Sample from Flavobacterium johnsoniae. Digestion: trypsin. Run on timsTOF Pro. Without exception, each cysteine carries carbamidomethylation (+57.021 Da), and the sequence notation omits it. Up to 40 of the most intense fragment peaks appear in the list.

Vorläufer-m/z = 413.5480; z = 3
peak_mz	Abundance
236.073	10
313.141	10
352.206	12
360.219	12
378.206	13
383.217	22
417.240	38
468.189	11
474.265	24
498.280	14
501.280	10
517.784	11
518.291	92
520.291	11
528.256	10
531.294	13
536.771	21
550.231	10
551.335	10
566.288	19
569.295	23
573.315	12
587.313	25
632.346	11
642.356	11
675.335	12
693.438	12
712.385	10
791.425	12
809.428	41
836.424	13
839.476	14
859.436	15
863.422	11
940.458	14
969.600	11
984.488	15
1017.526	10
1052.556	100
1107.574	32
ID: WSRPGHTIER (prob. 85%)
Formula: C54H83N19O15
Calculated mass: 1237.6316 Da
Precursor mass error: -7.6 ppm
Protein match: Biotin synthase (bioB, A5FLT1)
Species: Flavobacterium johnsoniae
Residues whose order the peaks leave open: S2-R3, G5-H6, I8-R10
Ion assignments:
y3 +IER: 417.240
y4 +T: 518.291
y6 +GH: 712.385
y7 +P: 809.428
y9 +SR: 1052.556
y7-H2O: 791.425
y8-H2O++: 474.265
y9-H2O++: 517.784
b5-H2O: 566.288